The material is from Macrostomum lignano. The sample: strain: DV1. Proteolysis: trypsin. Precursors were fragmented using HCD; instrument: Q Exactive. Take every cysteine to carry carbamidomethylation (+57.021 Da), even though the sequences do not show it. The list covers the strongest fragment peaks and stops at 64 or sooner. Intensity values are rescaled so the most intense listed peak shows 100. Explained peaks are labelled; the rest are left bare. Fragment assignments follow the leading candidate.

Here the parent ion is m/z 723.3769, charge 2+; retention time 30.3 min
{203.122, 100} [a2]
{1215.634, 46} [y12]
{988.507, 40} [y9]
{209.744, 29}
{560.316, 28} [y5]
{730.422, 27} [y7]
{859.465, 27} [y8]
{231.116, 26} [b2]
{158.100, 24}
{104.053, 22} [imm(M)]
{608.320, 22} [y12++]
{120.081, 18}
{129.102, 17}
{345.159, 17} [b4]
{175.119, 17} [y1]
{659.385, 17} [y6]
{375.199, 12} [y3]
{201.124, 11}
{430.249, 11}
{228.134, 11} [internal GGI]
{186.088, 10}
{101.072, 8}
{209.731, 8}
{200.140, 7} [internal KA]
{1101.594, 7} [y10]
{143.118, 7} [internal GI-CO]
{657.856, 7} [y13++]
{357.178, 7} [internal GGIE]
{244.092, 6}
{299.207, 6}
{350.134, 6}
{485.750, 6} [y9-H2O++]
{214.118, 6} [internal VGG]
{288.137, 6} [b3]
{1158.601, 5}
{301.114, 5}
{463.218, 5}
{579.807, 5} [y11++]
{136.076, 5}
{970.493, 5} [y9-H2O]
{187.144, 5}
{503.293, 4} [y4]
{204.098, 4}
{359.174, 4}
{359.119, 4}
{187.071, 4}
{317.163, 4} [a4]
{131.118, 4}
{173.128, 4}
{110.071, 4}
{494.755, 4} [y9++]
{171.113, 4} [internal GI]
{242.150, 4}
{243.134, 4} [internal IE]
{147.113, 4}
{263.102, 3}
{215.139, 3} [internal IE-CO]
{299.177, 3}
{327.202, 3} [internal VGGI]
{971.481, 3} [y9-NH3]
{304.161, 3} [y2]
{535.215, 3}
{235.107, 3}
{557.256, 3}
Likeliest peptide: MVGGIEEAVGKAER [0.99]
Modified residues: none; Theoretical neutral mass: 1444.7344 Da; Mass error: +3.3 ppm; Intensity explained: 68%; Bonds covered: 13 of 13; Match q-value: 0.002; Neutral mass: 1444.739 Da; Termini: one end was not made by the enzyme